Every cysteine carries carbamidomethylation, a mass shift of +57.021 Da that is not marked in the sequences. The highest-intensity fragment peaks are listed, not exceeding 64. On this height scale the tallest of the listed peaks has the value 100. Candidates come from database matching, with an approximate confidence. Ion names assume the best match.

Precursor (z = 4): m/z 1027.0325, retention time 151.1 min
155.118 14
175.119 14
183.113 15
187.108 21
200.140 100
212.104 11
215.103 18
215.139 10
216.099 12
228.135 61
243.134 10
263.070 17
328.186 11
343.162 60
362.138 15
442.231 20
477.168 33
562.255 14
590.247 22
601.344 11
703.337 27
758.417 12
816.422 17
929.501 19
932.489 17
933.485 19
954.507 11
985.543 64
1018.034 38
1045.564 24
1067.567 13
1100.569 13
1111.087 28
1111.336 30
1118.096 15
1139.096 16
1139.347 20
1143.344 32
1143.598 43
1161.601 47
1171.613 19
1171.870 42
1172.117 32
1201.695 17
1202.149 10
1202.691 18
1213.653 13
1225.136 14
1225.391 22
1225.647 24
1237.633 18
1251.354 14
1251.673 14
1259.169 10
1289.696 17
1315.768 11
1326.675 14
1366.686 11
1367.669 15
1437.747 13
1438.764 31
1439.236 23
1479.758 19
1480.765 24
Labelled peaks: 175.119 is y1 +R; 601.344 is y5; 985.543 is y9; 1100.569 is y10 +D; 1237.633 is y11 +H; 1366.686 is y12 +E; 1479.758 is y13 +L; 1018.034 is y19^2; 1067.567 is y20^2 +V; 1118.096 is y21^2 +T; 1161.601 is y22^2 +S; 933.485 is y26^3; 215.103 is b2 +DV; 362.138 is b3 +M(+15.99); 477.168 is b4 +D; 590.247 is b5 +I; 703.337 is b6 +L; 816.422 is b7 +L; 929.501 is b8 +L; 187.108 is a2; 562.255 is a5; 228.135 is int(VGA); 1480.765 is y13 iso1
Interpretation: DVM(+15.99)DILLLSQYFDTLSTVGANSLILEHDPSTVANLQR 0.90
PTMs: oxidation on M3
Molecular formula: C180H290N46O61S
Theoretical neutral mass: 4104.0725 Da
Explained intensity: 39%
Bond coverage: 19 of 36
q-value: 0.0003
Source protein: Band 7 domain-containing protein (THAPSDRAFT_40630, B8C1Y2)
Residues: 240-276
Residues the ladder does not order: D1-V2, S9-Y11, F12-L15, G19-I24, P29-V32, A33-Q36

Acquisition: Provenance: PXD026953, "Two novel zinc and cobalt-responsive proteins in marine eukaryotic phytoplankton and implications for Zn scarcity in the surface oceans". The sample: organism: Thalassiosira pseudonana; strain: CCMP1335; material: whole cells; treatment: cobalt added (no zinc); time: log phase; medium: EDTA-buffered trace metal seawater medium. Proteins were subjected to digestion with trypsin. The instrument used was Q Exactive.